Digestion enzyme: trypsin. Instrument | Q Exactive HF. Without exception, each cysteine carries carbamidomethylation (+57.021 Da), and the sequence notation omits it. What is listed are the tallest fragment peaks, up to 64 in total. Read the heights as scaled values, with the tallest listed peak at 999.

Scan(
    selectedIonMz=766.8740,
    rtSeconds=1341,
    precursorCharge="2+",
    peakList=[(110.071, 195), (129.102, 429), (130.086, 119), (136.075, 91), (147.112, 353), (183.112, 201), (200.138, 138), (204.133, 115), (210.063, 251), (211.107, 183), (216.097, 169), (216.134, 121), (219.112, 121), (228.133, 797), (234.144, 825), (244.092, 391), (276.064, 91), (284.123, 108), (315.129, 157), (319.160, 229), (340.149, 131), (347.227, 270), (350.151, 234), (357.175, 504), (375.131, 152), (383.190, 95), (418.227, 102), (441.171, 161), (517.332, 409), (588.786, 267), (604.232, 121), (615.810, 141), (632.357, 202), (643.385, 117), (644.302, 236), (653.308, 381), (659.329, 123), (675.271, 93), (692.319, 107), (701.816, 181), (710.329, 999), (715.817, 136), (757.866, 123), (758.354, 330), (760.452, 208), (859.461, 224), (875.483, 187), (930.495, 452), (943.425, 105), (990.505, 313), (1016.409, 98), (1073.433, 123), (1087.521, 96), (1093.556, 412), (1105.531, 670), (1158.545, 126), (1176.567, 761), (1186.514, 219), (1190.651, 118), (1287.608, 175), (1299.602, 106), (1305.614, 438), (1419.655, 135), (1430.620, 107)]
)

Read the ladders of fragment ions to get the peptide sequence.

The precursor ion (m/z 766.8740, charge 2+) has a neutral mass of 1531.733 Da.

y series, reading in from the C-terminus, initial value water plus a proton (19.018):
y1 147.112: +128.094 = K
y2 234.144: +87.032 = S
y3 347.227: +113.083 = L/I
y5 517.332: +170.105 = possibly A + V, or G + L/I (order not shown)
y6 632.357: +115.025 = D
y7 760.452: +128.095 = K
y8 875.483: +115.031 = D
y9 990.505: +115.022 = D
y10 1105.531: +115.026 = D
y11 1176.567: +71.036 = A
y12 1305.614: +129.047 = E
y13 1419.655: +114.041 = N
Step from the last y ion to MH+: 113.09 = L/I

b ladder, read from the N-terminal end, beginning with a proton (1.007):
b2 228.133: +227.126 = possibly A + R, or L/I + N, or Q + V (order not shown)
b3 357.175: +129.042 = E
b ion 1016.409: +659.234 = an unread stretch
b ion 1073.433: +57.024 = G
b ion 1186.514: +113.081 = L/I
b ion 1299.602: +113.088 = L/I
The gap from the last b ion to the whole peptide (MH+, less water) is 215.13, which corresponds to possibly K + S (order not shown)

INEADDDKDGLLSK, calculated mass 1531.737 Da, is the peptide that was matched. The masses do not tell L from I, so that choice is not read from the ladders.

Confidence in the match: near certain, 99%
Peak annotations: 129.102: y1-H2O, 130.086: y1-NH3, 147.112: y1, 200.138: a2, 211.107: b2-NH3, 216.097: int. NE-CO, 216.134: y2-H2O, 228.133: b2, 234.144: y2, 244.092: int. NE, 315.129: int. NEA, 340.149: b3-NH3, 347.227: y3, 357.175: b3, 517.332: y5, 588.786: y11++, 632.357: y6, 644.302: y12-H2O++, 653.308: y12++, 701.816: y13-NH3++, 710.329: y13++, 757.866: precursor-H2O++, 758.354: precursor-NH3++, 760.452: y7, 875.483: y8, 990.505: y9, 1016.409: b9, 1073.433: b10, 1087.521: y10-H2O, 1105.531: y10, 1176.567: y11, 1186.514: b11, 1287.608: y12-H2O, 1299.602: b12, 1305.614: y12, 1419.655: y13